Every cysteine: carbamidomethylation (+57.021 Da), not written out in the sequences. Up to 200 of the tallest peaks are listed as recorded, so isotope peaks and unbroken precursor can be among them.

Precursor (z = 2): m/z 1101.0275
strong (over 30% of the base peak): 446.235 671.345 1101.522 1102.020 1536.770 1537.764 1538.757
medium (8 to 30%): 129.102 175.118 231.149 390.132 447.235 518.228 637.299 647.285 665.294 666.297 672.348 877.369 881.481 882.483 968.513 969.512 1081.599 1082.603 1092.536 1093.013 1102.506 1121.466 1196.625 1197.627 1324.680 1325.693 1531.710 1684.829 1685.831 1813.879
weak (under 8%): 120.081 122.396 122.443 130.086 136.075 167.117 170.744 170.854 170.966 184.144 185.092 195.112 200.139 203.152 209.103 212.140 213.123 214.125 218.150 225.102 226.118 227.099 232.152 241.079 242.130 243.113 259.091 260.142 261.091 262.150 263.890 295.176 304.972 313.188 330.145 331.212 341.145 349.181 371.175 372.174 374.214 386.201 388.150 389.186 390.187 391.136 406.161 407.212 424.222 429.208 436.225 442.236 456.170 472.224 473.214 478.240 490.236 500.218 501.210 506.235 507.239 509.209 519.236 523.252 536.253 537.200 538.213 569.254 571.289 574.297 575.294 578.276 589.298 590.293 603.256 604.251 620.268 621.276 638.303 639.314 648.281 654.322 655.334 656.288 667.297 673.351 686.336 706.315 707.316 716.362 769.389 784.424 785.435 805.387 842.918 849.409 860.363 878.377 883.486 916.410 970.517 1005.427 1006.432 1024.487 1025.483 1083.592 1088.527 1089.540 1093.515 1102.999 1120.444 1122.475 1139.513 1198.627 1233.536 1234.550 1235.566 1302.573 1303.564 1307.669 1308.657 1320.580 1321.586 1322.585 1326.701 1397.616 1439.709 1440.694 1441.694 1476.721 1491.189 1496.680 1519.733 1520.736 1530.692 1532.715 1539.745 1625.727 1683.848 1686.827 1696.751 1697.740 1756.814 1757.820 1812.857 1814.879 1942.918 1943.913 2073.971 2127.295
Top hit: KMEEFPDQDISPLPQPSSR
Conf.: 0.99
Modifications: none
Formula: C95H149N25O33S
Theoretical neutral mass: 2200.0470 Da
Error: -3.0 ppm
Intensity explained: 49%
Bond coverage: 17 of 18
Protein match: NFATC2-interacting protein (Nfatc2ip, O09130)
Protein positions: 181-199
Protein's organism: Mus musculus
Order taken from the database: K1-M2
Fragment annotation:
120.081	imm(F)
175.118	y1
185.092	SP internal
226.118	PQ internal
241.079	EE-H2O internal
242.130	b2-H2O
243.113	b2-NH3
259.091	EE internal
260.142	b2
261.091	ME internal
262.150	y2
341.145	PDQ internal
349.181	y3
371.175	b3-H2O
388.150	EEF-H2O internal
389.186	b3
390.132	MEE internal
390.187	b3 isotope
391.136	MEE internal isotope
406.161	EEF internal
429.208	y4-NH3
446.235	y4
447.235	y4 isotope
456.170	PDQD internal
500.218	b4-H2O
501.210	b4-NH3
518.228	b4
519.236	b4 isotope
537.200	MEEF internal
569.254	PDQDI internal
574.297	y5
590.293	y11-NH3++
637.299	a5
638.303	a5 isotope
647.285	b5-H2O
654.322	y6-NH3
656.288	PDQDIS internal
665.294	b5
666.297	b5 isotope
667.297	b5 2nd isotope
671.345	y6
672.348	y6 isotope
673.351	y6 2nd isotope
784.424	y7
805.387	b14-H2O++
860.363	b7-NH3
877.369	b7
878.377	b7 isotope
881.481	y8
882.483	y8 isotope
883.486	y8 2nd isotope
968.513	y9
969.512	y9 isotope
970.517	y9 2nd isotope
1005.427	b8
1006.432	b8 isotope
1081.599	y10
1082.603	y10 isotope
1092.536	p-NH3++
1120.444	b9
1196.625	y11
1197.627	y11 isotope
1198.627	y11 2nd isotope
1233.536	b10
1302.573	b11-H2O
1303.564	b11-NH3
1307.669	y12-NH3
1320.580	b11
1324.680	y12
1439.709	y13
1519.733	y14-NH3
1520.736	y14-NH3 isotope
1530.692	b13
1536.770	y14
1683.848	y15
1812.857	y16

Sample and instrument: Sampled organism(s): Mus musculus. Sample conditions: material: male germ cells; time: round spermatids; fraction: fraction 1. Proteins were digested with trypsin. Fragmentation was carried out by HCD, with Q Exactive HF as the instrument.